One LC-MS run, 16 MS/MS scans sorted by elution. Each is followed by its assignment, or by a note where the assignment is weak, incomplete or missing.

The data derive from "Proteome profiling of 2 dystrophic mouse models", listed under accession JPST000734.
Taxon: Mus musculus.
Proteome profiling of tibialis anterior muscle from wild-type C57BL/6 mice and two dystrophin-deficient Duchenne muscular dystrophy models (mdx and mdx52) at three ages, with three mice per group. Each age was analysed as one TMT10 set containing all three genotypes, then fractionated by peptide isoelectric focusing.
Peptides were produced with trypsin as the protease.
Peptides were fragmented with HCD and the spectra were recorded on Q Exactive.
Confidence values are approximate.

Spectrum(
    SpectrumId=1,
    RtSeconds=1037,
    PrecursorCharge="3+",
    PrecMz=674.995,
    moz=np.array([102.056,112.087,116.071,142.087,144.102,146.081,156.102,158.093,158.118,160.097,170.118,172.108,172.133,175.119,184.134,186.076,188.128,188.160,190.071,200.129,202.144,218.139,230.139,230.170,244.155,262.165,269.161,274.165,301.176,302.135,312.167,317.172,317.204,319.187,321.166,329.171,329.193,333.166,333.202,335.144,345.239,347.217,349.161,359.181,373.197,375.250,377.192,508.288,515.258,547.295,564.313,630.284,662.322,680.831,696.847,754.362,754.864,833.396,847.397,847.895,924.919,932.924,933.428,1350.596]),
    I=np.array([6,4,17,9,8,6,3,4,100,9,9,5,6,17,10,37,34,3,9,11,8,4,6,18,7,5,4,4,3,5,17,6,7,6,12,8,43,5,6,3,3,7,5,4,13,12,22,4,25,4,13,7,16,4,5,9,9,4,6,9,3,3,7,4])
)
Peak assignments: y3 = 329.19 | y5 = 515.26 | whole tag = 230.17 | y3-NH3 = 312.17 | y1 = 175.12 | b4 = 662.32 | b9++ isotope = 754.86 | b9++ = 754.36 | b11++ isotope = 847.90 | b1 = 317.20 | y6 = 630.28 | immonium E = 102.06 | b11++ = 847.40 | b8++ = 696.85 | y1-NH3 = 158.09 | y10++ = 680.83 | b3 = 547.30 | immonium R-NH3 = 112.09
Peptide call: [TMT6plex]-STEDEEK[TMT6plex]DDGEPGR picked at isotope +1
Posterior probability: 0.99
Bond coverage: 7 of 13

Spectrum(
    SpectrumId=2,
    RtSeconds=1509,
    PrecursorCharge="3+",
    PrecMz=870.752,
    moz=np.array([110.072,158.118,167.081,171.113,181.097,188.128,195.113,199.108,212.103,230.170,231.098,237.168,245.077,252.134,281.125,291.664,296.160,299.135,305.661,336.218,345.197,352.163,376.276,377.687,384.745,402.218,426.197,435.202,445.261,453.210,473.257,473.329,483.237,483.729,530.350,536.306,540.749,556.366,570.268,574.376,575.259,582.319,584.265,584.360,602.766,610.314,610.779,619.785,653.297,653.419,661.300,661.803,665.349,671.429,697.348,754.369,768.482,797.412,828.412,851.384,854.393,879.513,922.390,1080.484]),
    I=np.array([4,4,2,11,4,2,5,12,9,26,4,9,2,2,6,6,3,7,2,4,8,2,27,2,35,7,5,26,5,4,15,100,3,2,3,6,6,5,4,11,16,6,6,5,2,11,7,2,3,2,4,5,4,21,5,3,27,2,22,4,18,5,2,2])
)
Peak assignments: y2 = 473.33 | y5++ = 384.75 | y1 = 376.28 | y5 = 768.48 | b7++ = 435.20 | whole tag = 230.17 | y4 = 671.43 | b10-H2O++ = 575.26 | b3 = 473.26 | int PT = 199.11 | b4 = 610.31 | y3 = 574.38 | int PT-CO = 171.11 | int PN = 212.10 | y2++ = 237.17 | b1 = 345.20 | b11-H2O++ = 610.78 | int PNS = 299.14 | b2 = 402.22 | b10++ = 584.27 | b9++ = 540.75 | a4 = 582.32 | int PNS-H2O = 281.13 | b5 = 697.35 | b7-H2O++ = 426.20 | b12-H2O++ isotope = 661.80 | y6-H2O = 879.51 | y3-H2O = 556.37 | int PP = 195.11 | a3 = 445.26 | immonium H = 110.07 | b12-H2O++ = 661.30 | b7-H2O = 851.38 | y4++ = 336.22 | int PT-H2O = 181.10 | int TE = 231.10 | int PPT = 296.16 | b6 = 754.37 | b11++ = 619.79 | y4-H2O = 653.42 | b4++ = 305.66 | b9 = 1080.48 | int ED = 245.08 | b6++ = 377.69 | b8++ = 483.73
Peptide call: [TMT6plex]-DGAHSGDPNSATEEDEPPTPK[TMT6plex] picked at isotope +1
Posterior probability: 0.99
Bond coverage: 16 of 20

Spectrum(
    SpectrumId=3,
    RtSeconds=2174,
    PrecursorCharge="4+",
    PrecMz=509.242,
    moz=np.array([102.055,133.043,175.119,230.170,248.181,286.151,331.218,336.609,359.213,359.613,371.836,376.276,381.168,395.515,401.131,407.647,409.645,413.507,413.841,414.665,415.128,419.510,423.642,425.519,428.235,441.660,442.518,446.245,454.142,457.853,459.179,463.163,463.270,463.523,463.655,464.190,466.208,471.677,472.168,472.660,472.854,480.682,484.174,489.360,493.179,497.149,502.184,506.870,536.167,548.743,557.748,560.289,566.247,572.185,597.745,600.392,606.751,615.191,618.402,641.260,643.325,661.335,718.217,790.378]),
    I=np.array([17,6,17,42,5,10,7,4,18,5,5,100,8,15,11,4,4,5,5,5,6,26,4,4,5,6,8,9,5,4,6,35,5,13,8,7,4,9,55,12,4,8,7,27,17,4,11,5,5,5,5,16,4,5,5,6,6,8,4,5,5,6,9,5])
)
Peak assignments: y1 = 376.28 | whole tag = 230.17 | y2 = 489.36 | b1 = 359.21 | immonium E = 102.06 | b3 = 560.29 | b2 = 446.25 | a1 = 331.22 | y3-H2O = 600.39 | b4 = 661.34 | immonium C(cam) = 133.04 | b2-H2O = 428.24 | b5 = 790.38 | b4-H2O = 643.33 | y3 = 618.40 | y7++ = 566.25 | y5++ = 466.21
Peptide call: [TMT6plex]-ESNTELAEDC[Carbamidomethyl]EIK[TMT6plex] with a calcium ion in place of two protons (+37.947 Da) (unlocalised)
Posterior probability: 0.90

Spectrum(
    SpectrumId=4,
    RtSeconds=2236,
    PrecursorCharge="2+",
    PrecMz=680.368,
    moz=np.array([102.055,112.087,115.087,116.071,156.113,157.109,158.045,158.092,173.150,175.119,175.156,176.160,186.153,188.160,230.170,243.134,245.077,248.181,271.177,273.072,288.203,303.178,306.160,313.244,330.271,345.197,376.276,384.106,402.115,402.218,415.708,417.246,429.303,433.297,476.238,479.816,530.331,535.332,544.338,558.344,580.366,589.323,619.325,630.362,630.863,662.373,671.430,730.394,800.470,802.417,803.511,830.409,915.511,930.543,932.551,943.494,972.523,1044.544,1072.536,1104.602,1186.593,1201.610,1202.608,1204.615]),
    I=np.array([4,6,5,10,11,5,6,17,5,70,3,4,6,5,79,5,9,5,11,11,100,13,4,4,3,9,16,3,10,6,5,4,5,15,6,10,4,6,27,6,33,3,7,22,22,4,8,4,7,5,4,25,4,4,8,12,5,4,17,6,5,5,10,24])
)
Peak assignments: y2 = 288.20 | whole tag = 230.17 | y1 = 175.12 | b5 = 830.41 | y1-NH3 = 158.09 | b7 = 1072.54 | b6 = 943.49 | y2-NH3 = 271.18 | immonium R-NH3 = 112.09 | b2 = 402.22 | b5++ = 415.71 | a5 = 802.42 | y1-H2O = 157.11 | y4 = 530.33 | immonium E = 102.06 | a7 = 1044.54 | y3 = 417.25
Peptide call: [TMT6plex]-GDEAK[Succinyl]LEIR
Posterior probability: 0.90
Bond coverage: 5 of 8

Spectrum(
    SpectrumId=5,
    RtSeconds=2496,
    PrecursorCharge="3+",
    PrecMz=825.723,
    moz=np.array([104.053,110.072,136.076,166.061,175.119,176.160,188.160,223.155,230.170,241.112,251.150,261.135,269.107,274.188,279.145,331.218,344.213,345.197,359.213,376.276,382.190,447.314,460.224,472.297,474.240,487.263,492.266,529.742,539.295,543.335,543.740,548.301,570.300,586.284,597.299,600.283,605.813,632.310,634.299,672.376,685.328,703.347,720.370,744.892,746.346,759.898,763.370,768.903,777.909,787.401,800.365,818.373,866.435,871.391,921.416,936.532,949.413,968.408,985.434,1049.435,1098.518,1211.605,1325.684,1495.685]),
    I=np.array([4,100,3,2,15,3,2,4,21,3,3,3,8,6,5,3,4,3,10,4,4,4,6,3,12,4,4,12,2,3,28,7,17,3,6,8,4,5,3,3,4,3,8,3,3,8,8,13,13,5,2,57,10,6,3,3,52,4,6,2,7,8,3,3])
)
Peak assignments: immonium H = 110.07 | b6 = 818.37 | b7 = 949.41 | b8++ = 543.74 | whole tag = 230.17 | y6-CH4SO = 570.30 | y1 = 175.12 | b2 = 474.24 | b1 = 359.21 | y12-CH4SO = 1211.61 | y14++ = 763.37 | b9++ = 600.28 | int MH = 269.11 | y11-CH4SO = 1098.52 | y10-CH4SO = 985.43 | y9-CH4SO = 871.39 | b4 = 632.31 | immonium M = 104.05 | int MHI = 382.19 | y5 = 487.26 | int HI-CO = 223.16 | y7-CH4SO = 685.33 | a1 = 331.22 | y6 = 634.30 | int HI = 251.15 | a7 = 921.42 | int MH-CO = 241.11 | b5 = 703.35 | b6-H2O = 800.37 | y10 = 1049.44
Peptide call: [TMT6plex]-EDGTADMHIIINGEDM[Oxidation]GPSAR picked at isotope +1
Posterior probability: 0.99
Bond coverage: 12 of 20

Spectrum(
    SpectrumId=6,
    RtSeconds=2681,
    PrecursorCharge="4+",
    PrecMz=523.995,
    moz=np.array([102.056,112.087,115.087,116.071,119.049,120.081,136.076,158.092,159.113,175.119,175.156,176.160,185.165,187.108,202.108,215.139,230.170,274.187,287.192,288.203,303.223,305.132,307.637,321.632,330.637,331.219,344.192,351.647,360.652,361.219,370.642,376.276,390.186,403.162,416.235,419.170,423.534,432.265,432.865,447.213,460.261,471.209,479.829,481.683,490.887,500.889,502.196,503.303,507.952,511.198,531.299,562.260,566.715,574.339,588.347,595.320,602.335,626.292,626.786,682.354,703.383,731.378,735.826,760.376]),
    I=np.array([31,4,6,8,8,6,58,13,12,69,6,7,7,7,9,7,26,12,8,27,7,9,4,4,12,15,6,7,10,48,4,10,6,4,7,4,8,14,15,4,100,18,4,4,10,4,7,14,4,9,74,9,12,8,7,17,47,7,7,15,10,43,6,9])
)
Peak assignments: b2 = 460.26 | b3 = 531.30 | y1 = 175.12 | immonium Y = 136.08 | y3 = 361.22 | b4 = 602.34 | b5 = 731.38 | immonium E = 102.06 | whole tag = 230.17 | y5 = 595.32 | y6 = 682.35 | b1 = 331.22 | a2 = 432.27 | a3 = 503.30 | y1-NH3 = 158.09 | y2 = 274.19 | y10-H2O++ = 566.72 | int SV-CO = 159.11 | a5 = 703.38 | y9++ = 511.20 | a4 = 574.34 | y9-H2O++ = 502.20 | int SV = 187.11 | a1 = 303.22 | y7-H2O++ = 390.19 | y3-NH3 = 344.19 | immonium R-NH3 = 112.09
Peptide call: [TMT6plex]-TEAAEIVEGEDSAYSVR plus a calcium ion in place of two protons (+37.947 Da), site not determined
Posterior probability: 0.90

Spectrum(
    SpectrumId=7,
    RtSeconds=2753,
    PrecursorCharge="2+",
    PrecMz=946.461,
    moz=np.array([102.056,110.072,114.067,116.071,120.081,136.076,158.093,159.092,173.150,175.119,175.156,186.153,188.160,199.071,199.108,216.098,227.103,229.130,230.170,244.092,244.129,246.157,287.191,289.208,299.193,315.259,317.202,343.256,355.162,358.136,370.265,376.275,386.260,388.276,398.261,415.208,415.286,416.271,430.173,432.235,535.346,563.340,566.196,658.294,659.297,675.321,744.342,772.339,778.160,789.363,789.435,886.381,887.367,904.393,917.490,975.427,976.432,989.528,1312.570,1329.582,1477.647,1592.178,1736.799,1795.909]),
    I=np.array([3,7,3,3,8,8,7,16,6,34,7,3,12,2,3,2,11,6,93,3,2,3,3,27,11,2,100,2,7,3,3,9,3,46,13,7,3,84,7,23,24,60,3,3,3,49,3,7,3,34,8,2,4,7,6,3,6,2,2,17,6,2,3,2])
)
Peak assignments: b1 = 317.20 | whole tag = 230.17 | b2 = 416.27 | b3 = 563.34 | y5 = 675.32 | a2 = 388.28 | y6 = 789.36 | y1 = 175.12 | a1 = 289.21 | a3 = 535.35 | y3 = 432.24 | y11 = 1329.58 | immonium W = 159.09 | b2-H2O = 398.26 | int PE = 227.10 | immonium F = 120.08 | b5 = 789.44 | int PEQ = 355.16 | y6-NH3 = 772.34 | int NEW = 430.17 | y3-NH3 = 415.21 | y1-NH3 = 158.09 | y7 = 904.39 | b6 = 917.49 | y2-NH3 = 229.13 | y7-NH3 = 887.37 | y5-NH3 = 658.29 | int NE = 244.09 | y2 = 246.16 | y8 = 975.43 | int PE-CO = 199.11 | immonium E = 102.06 | int NNE = 358.14 | int NE-CO = 216.10 | y7-H2O = 886.38
Peptide call: [TMT6plex]-SVFPEQAN[Deamidated]NNEWAR
Posterior probability: 0.90
Could also be: [TMT6plex]-SVFPEQANN[Deamidated]NEWAR (0.05)
Same sequence; the site is what is uncertain.
Bond coverage: 11 of 13

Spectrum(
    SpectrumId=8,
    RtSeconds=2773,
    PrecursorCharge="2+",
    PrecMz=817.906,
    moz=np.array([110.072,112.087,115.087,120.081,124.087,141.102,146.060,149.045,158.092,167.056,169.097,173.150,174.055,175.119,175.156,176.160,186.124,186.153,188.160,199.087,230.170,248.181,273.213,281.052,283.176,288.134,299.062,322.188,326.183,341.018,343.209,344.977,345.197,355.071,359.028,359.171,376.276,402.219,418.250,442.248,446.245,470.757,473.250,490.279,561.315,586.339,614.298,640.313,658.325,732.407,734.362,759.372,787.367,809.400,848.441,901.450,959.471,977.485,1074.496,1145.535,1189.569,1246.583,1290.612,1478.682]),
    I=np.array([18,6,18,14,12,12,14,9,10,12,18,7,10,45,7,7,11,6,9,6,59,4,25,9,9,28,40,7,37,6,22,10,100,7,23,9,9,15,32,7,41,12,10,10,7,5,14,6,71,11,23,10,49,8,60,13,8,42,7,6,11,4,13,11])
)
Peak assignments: b1 = 345.20 | b4 = 658.33 | y7 = 848.44 | whole tag = 230.17 | b5 = 787.37 | y1 = 175.12 | y8 = 977.49 | b2 = 446.25 | y3-NH3 = 326.18 | a2 = 418.25 | int PW[Trp->Kynurenin] = 288.13 | y6-NH3 = 734.36 | y3 = 343.21 | int PA = 169.10 | immonium F = 120.08 | y11 = 1290.61 | int PA-CO = 141.10 | y10 = 1189.57 | a5 = 759.37 | y1-NH3 = 158.09 | y4-NH3 = 473.25 | y4 = 490.28 | int PW[Trp->Kynurenin]A = 359.17 | prec-NH3++ = 809.40 | y8-H2O = 959.47 | y5 = 561.32 | b7 = 1074.50 | b8 = 1145.54 | b4-H2O = 640.31 | immonium R-NH3 = 112.09
Peptide call: [TMT6plex]-DTPDEPW[Trp->Kynurenin]AFPAR
Posterior probability: 0.90
Bond coverage: 8 of 11

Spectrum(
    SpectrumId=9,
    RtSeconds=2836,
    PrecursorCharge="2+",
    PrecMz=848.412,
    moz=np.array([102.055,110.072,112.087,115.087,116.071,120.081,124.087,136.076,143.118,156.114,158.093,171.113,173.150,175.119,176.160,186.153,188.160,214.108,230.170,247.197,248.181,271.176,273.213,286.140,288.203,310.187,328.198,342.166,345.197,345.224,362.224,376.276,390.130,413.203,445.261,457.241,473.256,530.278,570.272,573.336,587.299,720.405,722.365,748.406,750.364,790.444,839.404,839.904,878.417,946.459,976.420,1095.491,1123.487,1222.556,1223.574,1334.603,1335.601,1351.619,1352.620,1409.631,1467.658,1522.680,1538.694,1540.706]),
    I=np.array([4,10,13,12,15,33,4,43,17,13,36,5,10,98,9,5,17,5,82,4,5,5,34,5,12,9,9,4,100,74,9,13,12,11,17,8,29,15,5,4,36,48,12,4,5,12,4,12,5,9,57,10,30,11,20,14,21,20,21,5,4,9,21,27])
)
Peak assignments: b1 = 345.20 | y1 = 175.12 | whole tag = 230.17 | y3 = 345.22 | b7 = 976.42 | y6 = 720.41 | immonium Y = 136.08 | y1-NH3 = 158.09 | b4 = 587.30 | immonium F = 120.08 | b8 = 1123.49 | b2 = 473.26 | y12-NH3 isotope = 1335.60 | y11 = 1223.57 | int GL-CO = 143.12 | a2 = 445.26 | b3 = 530.28 | y12-NH3 = 1334.60 | immonium R-NH3 = 112.09 | y2 = 288.20 | int YED[Dehydrated] = 390.13 | a5 = 722.37 | prec-NH3++ = 839.90 | b9 = 1222.56 | a8 = 1095.49 | y8 = 946.46 | y3-NH3 = 328.20 | y4-NH3 = 457.24 | int GL = 171.11 | b5 = 750.36 | int VEG = 286.14 | b4-NH3 = 570.27 | y2-NH3 = 271.18 | immonium E = 102.06 | y5 = 573.34 | prec-H2O++ = 839.40
Peptide call: [TMT6plex]-DQGGYED[Dehydrated]FVEGLR
Posterior probability: 0.80
Could also be: [TMT6plex]-DQGGYE[Dehydrated]DFVEGLR (0.10)
Same sequence; the site is what is uncertain.

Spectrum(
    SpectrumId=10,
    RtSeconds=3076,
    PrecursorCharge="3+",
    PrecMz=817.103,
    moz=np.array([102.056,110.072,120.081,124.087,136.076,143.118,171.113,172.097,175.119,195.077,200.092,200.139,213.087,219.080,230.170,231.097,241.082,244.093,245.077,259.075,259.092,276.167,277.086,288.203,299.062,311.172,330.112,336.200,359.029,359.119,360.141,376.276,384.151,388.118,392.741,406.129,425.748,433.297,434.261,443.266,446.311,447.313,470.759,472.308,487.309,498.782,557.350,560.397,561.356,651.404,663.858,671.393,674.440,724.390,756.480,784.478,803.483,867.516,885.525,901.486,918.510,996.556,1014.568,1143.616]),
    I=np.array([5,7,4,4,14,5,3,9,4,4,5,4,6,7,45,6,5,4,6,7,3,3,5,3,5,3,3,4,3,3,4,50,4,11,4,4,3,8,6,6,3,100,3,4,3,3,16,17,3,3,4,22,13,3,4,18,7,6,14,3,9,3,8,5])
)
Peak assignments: y2 = 447.31 | y1 = 376.28 | whole tag = 230.17 | b3 = 671.39 | b4 = 784.48 | y3 = 560.40 | b2 = 557.35 | b5 = 885.53 | y4 = 674.44 | int EEM[Oxidation]-H2O = 388.12 | y6 = 918.51 | b6 = 1014.57 | int EM[Oxidation]-H2O = 259.08 | int M[Oxidation]A = 219.08 | y5 = 803.48 | int TE = 231.10 | int DE = 245.08 | int TE-H2O = 213.09 | b5-H2O++ = 434.26 | b5-H2O = 867.52 | b5++ = 443.27 | int EM[Oxidation] = 277.09 | int EE-H2O = 241.08 | b7 = 1143.62 | int GL-CO = 143.12 | immonium E = 102.06 | int EN = 244.09 | a4 = 756.48 | b3++ = 336.20 | int EEM[Oxidation] = 406.13 | int TEE = 360.14 | b4++ = 392.74 | int DEN = 359.12 | b6-H2O++ = 498.78 | int EE = 259.09 | y6-NH3 = 901.49 | b6-H2O = 996.56 | int GL = 171.11
Peptide call: [TMT6plex]-VK[Succinyl]NLTEEM[Oxidation]AGLDENIAK[TMT6plex]
Posterior probability: 0.90
Bond coverage: 12 of 16

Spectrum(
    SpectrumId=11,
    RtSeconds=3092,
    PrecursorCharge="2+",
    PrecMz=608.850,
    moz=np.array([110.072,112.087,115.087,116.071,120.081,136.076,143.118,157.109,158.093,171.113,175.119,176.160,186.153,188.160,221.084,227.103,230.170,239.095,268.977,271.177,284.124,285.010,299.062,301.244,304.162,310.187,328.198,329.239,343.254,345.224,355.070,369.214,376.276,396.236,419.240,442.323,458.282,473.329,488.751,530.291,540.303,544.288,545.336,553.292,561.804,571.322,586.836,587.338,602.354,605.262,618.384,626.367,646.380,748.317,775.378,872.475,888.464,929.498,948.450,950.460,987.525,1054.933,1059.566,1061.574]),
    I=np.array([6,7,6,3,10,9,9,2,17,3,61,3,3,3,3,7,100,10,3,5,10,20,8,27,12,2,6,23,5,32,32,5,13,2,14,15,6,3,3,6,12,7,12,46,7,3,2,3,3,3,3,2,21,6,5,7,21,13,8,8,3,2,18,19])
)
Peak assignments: whole tag = 230.17 | y1 = 175.12 | y3 = 345.22 | a1 = 301.24 | b1 = 329.24 | y8 = 888.46 | b4 = 646.38 | y1-NH3 = 158.09 | b2 = 442.32 | b7 = 929.50 | b3 = 545.34 | int PEG = 284.12 | immonium R-NH3 = 112.09 | b6 = 872.48 | y3-NH3 = 328.20 | y7 = 775.38 | y2-NH3 = 271.18 | a4 = 618.38 | y5 = 571.32 | y1-H2O = 157.11
Peptide call: [TMT6plex]-VLCTPEGIR
Posterior probability: 0.99
Bond coverage: 7 of 8

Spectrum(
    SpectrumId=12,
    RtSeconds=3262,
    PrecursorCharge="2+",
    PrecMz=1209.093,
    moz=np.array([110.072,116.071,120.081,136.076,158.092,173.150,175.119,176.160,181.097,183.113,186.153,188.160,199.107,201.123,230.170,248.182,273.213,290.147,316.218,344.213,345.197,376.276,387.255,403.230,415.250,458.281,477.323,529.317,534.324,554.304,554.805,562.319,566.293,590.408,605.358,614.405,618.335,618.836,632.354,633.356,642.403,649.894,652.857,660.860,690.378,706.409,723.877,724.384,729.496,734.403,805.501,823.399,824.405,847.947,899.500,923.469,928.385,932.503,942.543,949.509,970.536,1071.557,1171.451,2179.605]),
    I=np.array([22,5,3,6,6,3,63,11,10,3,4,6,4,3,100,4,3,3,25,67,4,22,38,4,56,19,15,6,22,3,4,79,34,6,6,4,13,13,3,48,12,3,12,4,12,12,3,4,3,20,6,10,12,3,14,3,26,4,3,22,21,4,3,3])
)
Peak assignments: whole tag = 230.17 | b3 = 562.32 | b1 = 344.21 | y1 = 175.12 | b2 = 415.25 | b4 = 633.36 | a2 = 387.26 | y4 = 566.29 | y7 = 928.39 | a1 = 316.22 | a3 = 534.32 | b5 = 734.40 | a5 = 706.41 | int TP-H2O = 181.10 | immonium Y = 136.08 | a4 = 605.36 | y1-NH3 = 158.09 | y3 = 403.23 | b7 = 932.50 | int TP = 199.11 | immonium F = 120.08 | int IS-H2O = 183.11 | int IS = 201.12 | y2 = 290.15
Peptide call: [TMT6plex]-NAFATPTISLQDSC[Carbamidomethyl]DYLDR picked at isotope +1
Posterior probability: 0.99
Bond coverage: 11 of 18

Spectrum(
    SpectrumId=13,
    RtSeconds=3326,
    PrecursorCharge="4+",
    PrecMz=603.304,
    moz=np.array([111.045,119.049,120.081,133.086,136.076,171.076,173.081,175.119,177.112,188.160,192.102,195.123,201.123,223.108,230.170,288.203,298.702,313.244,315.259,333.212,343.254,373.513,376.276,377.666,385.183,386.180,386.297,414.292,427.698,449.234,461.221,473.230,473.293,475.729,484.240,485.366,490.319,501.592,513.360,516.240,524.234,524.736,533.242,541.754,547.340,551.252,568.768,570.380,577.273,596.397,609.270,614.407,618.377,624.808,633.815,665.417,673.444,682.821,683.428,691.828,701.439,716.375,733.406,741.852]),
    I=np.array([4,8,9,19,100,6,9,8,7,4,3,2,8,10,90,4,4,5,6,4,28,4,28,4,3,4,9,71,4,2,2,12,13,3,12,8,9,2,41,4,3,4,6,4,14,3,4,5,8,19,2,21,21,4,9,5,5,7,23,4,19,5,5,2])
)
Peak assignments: immonium Y = 136.08 | whole tag = 230.17 | b2 = 414.29 | b3 = 513.36 | y1 = 376.28 | b1 = 343.25 | b5-H2O = 683.43 | y4 = 618.38 | b4 = 614.41 | b4-H2O = 596.40 | b5 = 701.44 | y3 = 547.34 | y2-NH3 = 473.29 | y7-CH4SO++ = 484.24 | y2 = 490.32 | a2 = 386.30 | y9-CH4SO++ = 577.27 | int VT = 201.12 | a3 = 485.37 | a1 = 315.26 | a5 = 673.44 | y5-NH3++ = 377.67 | y7++ = 516.24 | y5++ = 386.18 | y9++ = 609.27
Peptide call: [TMT6plex]-LAVTSYTDIADLM[Oxidation]DAGNK[TMT6plex], carrying a calcium ion in place of two protons (+37.947 Da) at an undetermined site
Posterior probability: 0.90

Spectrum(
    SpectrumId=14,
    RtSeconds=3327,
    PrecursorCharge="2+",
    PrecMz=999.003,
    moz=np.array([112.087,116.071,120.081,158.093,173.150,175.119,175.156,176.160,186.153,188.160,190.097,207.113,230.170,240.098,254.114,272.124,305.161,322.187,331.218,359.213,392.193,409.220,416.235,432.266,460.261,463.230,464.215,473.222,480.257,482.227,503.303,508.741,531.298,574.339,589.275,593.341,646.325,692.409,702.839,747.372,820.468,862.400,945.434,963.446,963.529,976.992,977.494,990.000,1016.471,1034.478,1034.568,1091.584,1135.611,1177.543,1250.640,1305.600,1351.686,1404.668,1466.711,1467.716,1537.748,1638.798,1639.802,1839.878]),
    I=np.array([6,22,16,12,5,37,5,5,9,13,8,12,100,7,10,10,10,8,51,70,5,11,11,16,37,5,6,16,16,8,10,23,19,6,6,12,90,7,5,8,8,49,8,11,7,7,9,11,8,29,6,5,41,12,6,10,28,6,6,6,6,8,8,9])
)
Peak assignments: whole tag = 230.17 | b4 = 646.33 | b1 = 359.21 | a1 = 331.22 | b6 = 862.40 | y10 = 1135.61 | b2 = 460.26 | y1 = 175.12 | b8 = 1034.48 | y12 = 1351.69 | b3 = 531.30 | y4 = 480.26 | a2 = 432.27 | immonium F = 120.08 | b9 = 1177.54 | y5 = 593.34 | y1-NH3 = 158.09 | b7 = 963.45 | prec-H2O++ = 990.00 | y3 = 409.22 | int E[Methyl]Q-H2O = 254.11 | int E[Methyl]Q = 272.12 | y2-NH3 = 305.16 | b10 = 1305.60 | a3 = 503.30 | y15 isotope = 1639.80 | b7-H2O = 945.43 | y2 = 322.19 | b5 = 747.37 | y7 = 820.47 | b8-H2O = 1016.47 | y15 = 1638.80 | y6 = 692.41 | y8 = 963.53 | y11 = 1250.64 | y13 isotope = 1467.72 | immonium R-NH3 = 112.09 | y13 = 1466.71 | y14 = 1537.75 | y9 = 1034.57 | b11 = 1404.67 | y3-NH3 = 392.19 | y4-NH3 = 463.23
Peptide call: [TMT6plex]-ETADTDTAE[Methyl]QVIASFR
Posterior probability: 0.90
Bond coverage: 15 of 15

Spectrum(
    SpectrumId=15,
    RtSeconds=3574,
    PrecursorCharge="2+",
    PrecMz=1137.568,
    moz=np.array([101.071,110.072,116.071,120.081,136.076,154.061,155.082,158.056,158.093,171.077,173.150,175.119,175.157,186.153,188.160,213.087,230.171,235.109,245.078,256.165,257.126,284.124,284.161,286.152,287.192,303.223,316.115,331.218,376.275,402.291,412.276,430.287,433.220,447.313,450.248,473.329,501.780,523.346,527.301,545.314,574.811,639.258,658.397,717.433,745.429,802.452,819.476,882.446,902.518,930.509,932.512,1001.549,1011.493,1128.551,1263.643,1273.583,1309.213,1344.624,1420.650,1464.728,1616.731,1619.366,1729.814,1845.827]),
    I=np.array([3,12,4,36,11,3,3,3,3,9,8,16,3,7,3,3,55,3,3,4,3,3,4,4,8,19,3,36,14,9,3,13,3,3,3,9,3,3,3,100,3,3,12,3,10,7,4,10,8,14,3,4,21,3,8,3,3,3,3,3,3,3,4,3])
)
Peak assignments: b3 = 545.31 | whole tag = 230.17 | immonium F = 120.08 | b1 = 331.22 | y8 = 1011.49 | a1 = 303.22 | y1 = 175.12 | b7 = 930.51 | b2 = 430.29 | b4 = 658.40 | b5 = 745.43 | y7 = 882.45 | a2 = 402.29 | b10 = 1263.64 | a7 = 902.52 | b6 = 802.45 | b8 = 1001.55 | y15 = 1729.81 | y2-NH3 = 286.15 | a5 = 717.43 | y11 = 1344.62 | int DEA = 316.12 | y3-NH3 = 433.22 | int DE = 245.08 | b2-H2O = 412.28 | y10 = 1273.58 | prec-H2O++ = 1128.55 | int GQA = 257.13 | y14 = 1616.73 | y1-NH3 = 158.09 | b3-H2O = 527.30 | y3 = 450.25 | immonium Q = 101.07
Peptide call: [TMT6plex]-TVDLSGQAFDEAFAE[Methyl]FQR
Posterior probability: 0.80

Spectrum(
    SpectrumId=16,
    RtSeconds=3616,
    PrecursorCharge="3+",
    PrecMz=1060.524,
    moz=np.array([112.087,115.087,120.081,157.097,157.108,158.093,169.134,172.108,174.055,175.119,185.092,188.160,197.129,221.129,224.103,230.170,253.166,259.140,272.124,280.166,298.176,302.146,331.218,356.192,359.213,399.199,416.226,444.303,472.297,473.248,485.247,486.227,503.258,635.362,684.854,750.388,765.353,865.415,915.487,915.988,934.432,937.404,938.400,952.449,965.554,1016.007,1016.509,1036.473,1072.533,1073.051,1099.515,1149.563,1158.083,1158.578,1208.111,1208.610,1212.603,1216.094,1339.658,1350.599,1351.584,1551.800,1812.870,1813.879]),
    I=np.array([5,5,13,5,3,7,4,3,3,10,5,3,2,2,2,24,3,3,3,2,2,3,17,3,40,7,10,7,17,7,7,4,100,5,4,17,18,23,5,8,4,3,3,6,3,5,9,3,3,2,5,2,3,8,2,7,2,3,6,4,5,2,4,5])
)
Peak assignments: y5 = 503.26 | b1 = 359.21 | whole tag = 230.17 | b5 = 865.42 | y7 = 765.35 | a1 = 331.22 | b4 = 750.39 | b2 = 472.30 | immonium F = 120.08 | y1 = 175.12 | y4 = 416.23 | b14++ isotope = 1016.51 | a2 = 444.30 | y4-NH3 = 399.20 | y5-H2O = 485.25 | b18++ isotope = 1208.61 | y1-NH3 = 158.09 | b6 = 952.45 | b3 = 635.36 | int SP = 185.09 | b14++ = 1016.01 | int VG = 157.10 | b7 = 1099.52 | immonium R-NH3 = 112.09 | y5-NH3 = 486.23 | b9++ = 684.85 | y12-NH3 = 1350.60 | int PV-CO = 169.13 | b6-H2O = 934.43 | y1-H2O = 157.11 | y9 isotope = 938.40 | y9 = 937.40 | y10 = 1036.47 | int VGD = 272.12 | y3-NH3 = 302.15 | y20++ = 1158.08 | y11 = 1149.56 | b8 = 1212.60 | b18++ = 1208.11 | int PVT = 298.18 | int PV = 197.13 | int PVT-H2O = 280.17
Peptide call: [TMT6plex]-EIYDDSFIRPVTFW[Dioxidation]IVGDFDSPSGR
Posterior probability: 0.90
Bond coverage: 16 of 24